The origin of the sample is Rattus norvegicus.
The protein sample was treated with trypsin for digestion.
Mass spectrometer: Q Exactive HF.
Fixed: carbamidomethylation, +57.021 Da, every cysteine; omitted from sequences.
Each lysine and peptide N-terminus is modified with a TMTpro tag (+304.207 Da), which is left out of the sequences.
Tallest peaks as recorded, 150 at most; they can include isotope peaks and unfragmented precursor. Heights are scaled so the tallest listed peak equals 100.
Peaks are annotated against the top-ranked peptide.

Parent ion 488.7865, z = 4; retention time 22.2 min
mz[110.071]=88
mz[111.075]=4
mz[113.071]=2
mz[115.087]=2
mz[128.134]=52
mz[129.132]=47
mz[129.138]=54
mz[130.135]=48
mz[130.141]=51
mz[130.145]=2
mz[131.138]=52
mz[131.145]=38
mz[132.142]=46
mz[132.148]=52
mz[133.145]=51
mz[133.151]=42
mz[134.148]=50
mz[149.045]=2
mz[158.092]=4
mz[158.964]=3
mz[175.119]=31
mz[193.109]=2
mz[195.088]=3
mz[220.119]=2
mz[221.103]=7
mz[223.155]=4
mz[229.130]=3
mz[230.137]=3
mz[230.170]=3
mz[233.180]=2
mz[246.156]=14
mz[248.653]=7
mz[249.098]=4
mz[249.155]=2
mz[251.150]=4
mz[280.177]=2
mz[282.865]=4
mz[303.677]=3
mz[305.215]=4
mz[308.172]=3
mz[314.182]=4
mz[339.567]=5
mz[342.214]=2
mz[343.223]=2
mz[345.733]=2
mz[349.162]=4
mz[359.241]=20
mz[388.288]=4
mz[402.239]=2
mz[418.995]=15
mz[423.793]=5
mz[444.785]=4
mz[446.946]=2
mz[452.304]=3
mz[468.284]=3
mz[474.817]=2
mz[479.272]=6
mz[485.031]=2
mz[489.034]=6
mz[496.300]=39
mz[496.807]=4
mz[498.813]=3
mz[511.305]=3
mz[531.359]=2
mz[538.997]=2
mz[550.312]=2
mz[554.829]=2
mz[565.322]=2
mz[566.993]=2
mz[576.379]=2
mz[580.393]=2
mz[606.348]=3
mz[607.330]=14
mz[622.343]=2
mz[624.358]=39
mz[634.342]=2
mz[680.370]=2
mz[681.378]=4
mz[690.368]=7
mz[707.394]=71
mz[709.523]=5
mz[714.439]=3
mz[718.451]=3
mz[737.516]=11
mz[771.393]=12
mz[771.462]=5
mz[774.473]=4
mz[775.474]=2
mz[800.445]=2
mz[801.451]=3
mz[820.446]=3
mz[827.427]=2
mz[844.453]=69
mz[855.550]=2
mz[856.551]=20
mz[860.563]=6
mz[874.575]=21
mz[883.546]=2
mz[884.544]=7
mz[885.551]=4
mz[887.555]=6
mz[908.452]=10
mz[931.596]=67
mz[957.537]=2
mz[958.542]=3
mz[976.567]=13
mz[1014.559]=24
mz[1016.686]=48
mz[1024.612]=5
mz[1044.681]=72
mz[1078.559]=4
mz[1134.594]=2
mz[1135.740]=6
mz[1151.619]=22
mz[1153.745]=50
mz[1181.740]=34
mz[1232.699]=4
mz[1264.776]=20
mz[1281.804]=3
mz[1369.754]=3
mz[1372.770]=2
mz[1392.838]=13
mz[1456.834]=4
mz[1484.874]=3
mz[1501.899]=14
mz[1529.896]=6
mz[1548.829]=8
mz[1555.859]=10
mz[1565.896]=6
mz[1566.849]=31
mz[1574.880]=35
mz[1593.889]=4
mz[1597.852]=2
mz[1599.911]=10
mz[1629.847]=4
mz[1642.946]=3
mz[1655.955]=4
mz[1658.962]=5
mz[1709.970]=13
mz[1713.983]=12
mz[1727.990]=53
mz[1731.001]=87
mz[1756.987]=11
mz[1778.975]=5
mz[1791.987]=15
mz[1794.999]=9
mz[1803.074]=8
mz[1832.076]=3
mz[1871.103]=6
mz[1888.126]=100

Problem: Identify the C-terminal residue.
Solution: Arginine [R].

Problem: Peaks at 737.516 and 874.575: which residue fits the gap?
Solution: For a gap of 137.059, the match is histidine (H), with residue mass 137.059.

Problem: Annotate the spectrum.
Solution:
mz,ion
175.12,y1 +R
246.16,y2 +A
359.24,y3 +I
496.30,y4 +H
248.65,y4++
624.36,y5 +Q
771.39,y6 +M[Oxidation]
908.45,y7 +H
1078.56,y9 +GI
737.52,b1 +K
874.58,b2 +H
931.60,b3 +G
1044.68,b4 +I
1181.74,b5 +H
1456.83,b7 +M[Oxidation]Q
1593.89,b8 +H
158.09,y1-NH3
229.13,y2-NH3
342.21,y3-NH3
479.27,y4-NH3
607.33,y5-NH3
707.39,y6-CH4SO
844.45,y7-CH4SO
957.54,y8-CH4SO
1014.56,y9-CH4SO
1151.62,y10-CH4SO
1264.78,b6-CH4SO
1392.84,b7-CH4SO
1529.90,b8-CH4SO
709.52,a1
1016.69,a4
1153.75,a5
1565.90,a8
976.57,p++
308.17,internal HGI
110.07,imm H
305.22,tag ion
128.13,tag reporter
129.13,tag reporter
129.14,tag reporter
130.14,tag reporter
130.14,tag reporter
130.15,tag reporter
131.14,tag reporter
131.15,tag reporter
132.14,tag reporter
132.15,tag reporter
133.15,tag reporter
133.15,tag reporter
134.15,tag reporter
111.08,imm H isotope
249.16,y4++ isotope

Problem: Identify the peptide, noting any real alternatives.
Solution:
* KHGIHM[Oxidation]QHIAR (high, 99%)

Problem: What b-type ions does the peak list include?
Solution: b1, b2, b3, b4, b5, b7 and b8.

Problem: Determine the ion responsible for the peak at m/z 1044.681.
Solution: The ion b4 gives the peak at m/z 1044.681; it corresponds to the first 4 residues (KHGI), charge 1+.